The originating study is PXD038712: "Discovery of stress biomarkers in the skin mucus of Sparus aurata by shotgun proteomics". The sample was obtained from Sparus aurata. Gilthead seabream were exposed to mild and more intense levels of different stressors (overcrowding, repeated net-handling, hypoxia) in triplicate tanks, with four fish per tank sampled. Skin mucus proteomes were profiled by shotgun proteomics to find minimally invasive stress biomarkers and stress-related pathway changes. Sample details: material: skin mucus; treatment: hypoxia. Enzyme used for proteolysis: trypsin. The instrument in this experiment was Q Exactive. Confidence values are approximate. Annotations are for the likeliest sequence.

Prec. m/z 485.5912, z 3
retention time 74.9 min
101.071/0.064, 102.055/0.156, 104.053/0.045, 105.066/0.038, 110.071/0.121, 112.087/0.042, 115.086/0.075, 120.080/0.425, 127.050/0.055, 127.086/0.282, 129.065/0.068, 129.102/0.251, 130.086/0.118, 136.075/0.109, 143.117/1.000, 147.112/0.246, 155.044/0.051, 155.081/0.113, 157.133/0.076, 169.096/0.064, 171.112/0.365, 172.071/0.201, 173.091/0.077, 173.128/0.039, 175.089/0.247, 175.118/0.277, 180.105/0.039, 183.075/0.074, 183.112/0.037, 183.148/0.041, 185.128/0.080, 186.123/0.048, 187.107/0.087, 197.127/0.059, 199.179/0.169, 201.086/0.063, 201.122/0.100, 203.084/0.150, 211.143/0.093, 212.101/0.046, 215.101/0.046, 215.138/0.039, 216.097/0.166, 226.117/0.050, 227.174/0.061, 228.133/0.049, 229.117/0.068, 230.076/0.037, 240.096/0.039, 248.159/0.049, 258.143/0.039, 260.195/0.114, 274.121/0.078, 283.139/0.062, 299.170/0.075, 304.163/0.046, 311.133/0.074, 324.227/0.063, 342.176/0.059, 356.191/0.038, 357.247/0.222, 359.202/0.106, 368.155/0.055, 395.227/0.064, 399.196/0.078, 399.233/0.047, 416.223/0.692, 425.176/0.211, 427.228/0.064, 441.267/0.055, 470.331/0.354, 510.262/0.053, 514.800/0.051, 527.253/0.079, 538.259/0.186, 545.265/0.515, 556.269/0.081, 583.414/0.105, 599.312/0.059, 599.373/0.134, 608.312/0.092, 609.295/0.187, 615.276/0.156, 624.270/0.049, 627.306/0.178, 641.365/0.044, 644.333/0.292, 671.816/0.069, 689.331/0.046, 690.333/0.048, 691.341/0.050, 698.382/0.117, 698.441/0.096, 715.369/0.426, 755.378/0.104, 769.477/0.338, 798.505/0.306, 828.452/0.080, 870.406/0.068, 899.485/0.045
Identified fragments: y1+ +R 175.118, y3+ +PS 359.202, y3++ 180.105, y4+ +G 416.223, y5+ +E 545.265, y6+ +V 644.333, y7+ +A 715.369, y8+ +I 828.452, y9+ +A 899.485, b2+ +EA 201.086, b7+ 556.269, b8+ +A 627.306, y3-NH3+ 342.176, y4-NH3+ 399.196, y5-H2O+ 527.253, b2-H2O+ 183.075, b3-H2O+ 240.096, b4-H2O+ 311.133, b5-H2O+ 368.155, b6-H2O+ 425.176, b7-H2O+ 538.259, b8-H2O+ 609.295, a1+ 102.055, a2+ 173.091, a8+ 599.312, int GGL 228.133, int AGGL 299.170, immonium R-NH3 112.087
Best match: EAGAGGLAIAVEGPSR (very high, 99%)
PTMs: none; Formula: C61H103N19O22; Theoretical neutral mass: 1453.7525 Da; Bond coverage: 9 of 15; From protein: Filamin B (FLNB, A0A671XTP3); Position in protein: 2265-2280; Protein's organism: Sparus aurata; Measured neutral mass: 1453.752 Da
Likely also present: AMAVLEPLK (2+), giving y1+ 147.112, b2+ 203.084, y2+ 260.195, b3+ 274.121, y3+ 357.247, y5+ 599.373, y6+ 698.441, y7+ 769.477